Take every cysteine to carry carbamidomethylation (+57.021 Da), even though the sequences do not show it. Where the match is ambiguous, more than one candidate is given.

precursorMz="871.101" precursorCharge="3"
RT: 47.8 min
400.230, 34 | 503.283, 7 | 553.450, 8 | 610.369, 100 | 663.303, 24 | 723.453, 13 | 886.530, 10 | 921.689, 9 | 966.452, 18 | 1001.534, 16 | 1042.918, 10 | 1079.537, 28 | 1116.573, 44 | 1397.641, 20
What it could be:
- W[Dioxidation]VDKIYELMDAVDDYIPIPQR	35%
Fragment matches: 400.230 -> y3 | 610.369 -> y5 | 663.303 -> b10(2+) | 723.453 -> y6 | 886.530 -> y7 | 966.452 -> b7 | 1001.534 -> y8 | 1079.537 -> b8 | 1116.573 -> y9

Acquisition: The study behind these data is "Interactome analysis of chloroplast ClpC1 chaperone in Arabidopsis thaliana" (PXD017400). Sample species: Arabidopsis thaliana. Proteins were digested with trypsin. Instrument = Q Exactive.